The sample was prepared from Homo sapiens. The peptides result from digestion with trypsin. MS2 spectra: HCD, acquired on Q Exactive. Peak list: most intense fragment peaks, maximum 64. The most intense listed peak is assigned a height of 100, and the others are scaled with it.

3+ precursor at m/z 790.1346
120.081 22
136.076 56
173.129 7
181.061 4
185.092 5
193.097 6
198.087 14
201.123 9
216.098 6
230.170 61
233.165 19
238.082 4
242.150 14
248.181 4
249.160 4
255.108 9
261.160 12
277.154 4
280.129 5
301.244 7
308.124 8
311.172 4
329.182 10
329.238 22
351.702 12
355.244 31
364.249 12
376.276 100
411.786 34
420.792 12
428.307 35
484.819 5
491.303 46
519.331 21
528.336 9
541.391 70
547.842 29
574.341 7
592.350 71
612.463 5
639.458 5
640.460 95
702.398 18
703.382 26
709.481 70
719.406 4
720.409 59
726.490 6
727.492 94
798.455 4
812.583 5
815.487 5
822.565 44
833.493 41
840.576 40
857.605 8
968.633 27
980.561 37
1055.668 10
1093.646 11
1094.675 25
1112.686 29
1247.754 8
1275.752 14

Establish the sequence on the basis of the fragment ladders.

The uncharged mass of the precursor at m/z 790.1346 (3+) is 2367.382 Da.

y ladder from the C-terminus, baseline water + proton = 19.018:
y1 376.276: +357.258 = K(+229.16)
y2 491.303: +115.027 = D
y3 592.350: +101.047 = T
y4 720.409: +128.059 = Q
y5 833.493: +113.084 = L/I
y6 980.561: +147.068 = F
y7 1093.646: +113.085 = L/I
Subtracting the last y ion from MH+: 1274.74 = an unassigned stretch

b fragments, read from the N-terminus, starting with one proton (1.007):
b1 329.238: +328.231 = V with the terminal +229.16
b2 428.307: +99.069 = V
b3 541.391: +113.084 = L/I
b4 640.460: +99.069 = V
b5 727.492: +87.032 = S
b6 840.576: +113.084 = L/I
b7 968.633: +128.057 = Q
b8 1055.668: +87.035 = S
b9 1112.686: +57.018 = G
b10 1275.752: +163.066 = Y

Spectrum assigned to [+229.1629]-VVLVSLQSGYLFIQTDK[+229.1629] (calc. 2367.382 Da). These steps cannot tell L from I.

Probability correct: 99%
Fragment assignments:
m/z 376.276: y_1
m/z 491.303: y_2
m/z 592.350: y_3
m/z 720.409: y_4
m/z 833.493: y_5
m/z 980.561: y_6
m/z 1093.646: y_7
m/z 329.238: b_1
m/z 428.307: b_2
m/z 541.391: b_3
m/z 640.460: b_4
m/z 727.492: b_5
m/z 840.576: b_6
m/z 968.633: b_7
m/z 1055.668: b_8
m/z 1112.686: b_9
m/z 1275.752: b_10
m/z 574.341: y_3-18
m/z 702.398: y_4-18
m/z 703.382: y_4-17
m/z 351.702: y_4-18^2+
m/z 815.487: y_5-18
m/z 709.481: b_5-18
m/z 822.565: b_6-18
m/z 1094.675: b_9-18
m/z 301.244: a_1
m/z 612.463: a_4
m/z 812.583: a_6
m/z 1247.754: a_10
m/z 173.129: internal SL-28
m/z 198.087: internal QS-18
m/z 201.123: internal SL
m/z 216.098: internal QS
m/z 233.165: internal LF-28
m/z 242.150: internal LQ
m/z 249.160: internal YL-28
m/z 261.160: internal LF
m/z 277.154: internal YL
m/z 308.124: internal SGY
m/z 311.172: internal SLQ-18
m/z 329.182: internal SLQ
m/z 120.081: Imm-F
m/z 136.076: Imm-Y
m/z 230.170: intact tag